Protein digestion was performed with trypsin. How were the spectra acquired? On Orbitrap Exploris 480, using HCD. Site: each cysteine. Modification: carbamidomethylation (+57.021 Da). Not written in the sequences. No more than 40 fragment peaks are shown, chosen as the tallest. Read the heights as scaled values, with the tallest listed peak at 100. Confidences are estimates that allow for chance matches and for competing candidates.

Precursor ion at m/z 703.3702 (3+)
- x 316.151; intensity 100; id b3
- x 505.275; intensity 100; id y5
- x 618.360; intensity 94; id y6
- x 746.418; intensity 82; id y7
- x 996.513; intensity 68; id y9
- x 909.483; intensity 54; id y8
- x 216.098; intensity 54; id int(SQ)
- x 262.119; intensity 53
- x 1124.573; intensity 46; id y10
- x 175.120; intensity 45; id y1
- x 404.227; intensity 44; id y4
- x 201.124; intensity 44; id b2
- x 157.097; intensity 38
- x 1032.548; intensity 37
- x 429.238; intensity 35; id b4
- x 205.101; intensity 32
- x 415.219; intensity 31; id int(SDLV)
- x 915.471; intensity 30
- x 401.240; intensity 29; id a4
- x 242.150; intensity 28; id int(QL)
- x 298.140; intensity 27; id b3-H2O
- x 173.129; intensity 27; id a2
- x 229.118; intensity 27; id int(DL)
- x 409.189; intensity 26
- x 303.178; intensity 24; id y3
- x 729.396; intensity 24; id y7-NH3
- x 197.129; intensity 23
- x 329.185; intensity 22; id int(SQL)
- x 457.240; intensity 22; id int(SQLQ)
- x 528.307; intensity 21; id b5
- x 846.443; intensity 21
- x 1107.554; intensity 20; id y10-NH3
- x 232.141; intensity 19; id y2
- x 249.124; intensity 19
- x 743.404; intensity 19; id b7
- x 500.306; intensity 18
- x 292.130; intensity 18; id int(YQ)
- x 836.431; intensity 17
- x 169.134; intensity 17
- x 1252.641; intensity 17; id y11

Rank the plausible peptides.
{"LSDLVSQLQQSYQLTTAGR": "very high, 99%"}